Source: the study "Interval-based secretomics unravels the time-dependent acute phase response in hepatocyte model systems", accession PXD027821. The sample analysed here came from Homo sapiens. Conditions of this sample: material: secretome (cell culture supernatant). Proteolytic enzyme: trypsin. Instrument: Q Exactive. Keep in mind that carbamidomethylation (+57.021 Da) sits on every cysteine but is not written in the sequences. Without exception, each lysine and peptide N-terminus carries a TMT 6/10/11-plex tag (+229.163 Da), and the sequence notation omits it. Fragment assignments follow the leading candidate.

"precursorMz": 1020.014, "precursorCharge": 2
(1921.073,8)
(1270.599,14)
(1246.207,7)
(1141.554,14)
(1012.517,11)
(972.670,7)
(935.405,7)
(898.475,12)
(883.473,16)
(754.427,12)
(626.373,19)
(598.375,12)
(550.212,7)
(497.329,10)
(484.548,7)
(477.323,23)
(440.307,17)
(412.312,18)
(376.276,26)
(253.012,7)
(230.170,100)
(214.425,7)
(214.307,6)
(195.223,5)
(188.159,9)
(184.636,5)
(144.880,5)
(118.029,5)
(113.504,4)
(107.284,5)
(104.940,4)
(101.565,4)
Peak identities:
  230.17 whole tag
  376.28 y1
  412.31 a2
  440.31 b2
  477.32 y2
  497.33 b3
  598.38 a4
  626.37 b4
  754.43 b5
  883.47 b6
  898.48 y5
  1012.52 b7
  1141.55 b8
  1270.60 b9
Putative IDs:
1) PIGEQEEEEYETK 99%
Modifications: only the fixed ones
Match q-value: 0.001
Precursor neutral mass: 2038.013 Da
Order not fixed by the main ion series: P1-I2, Y10-E11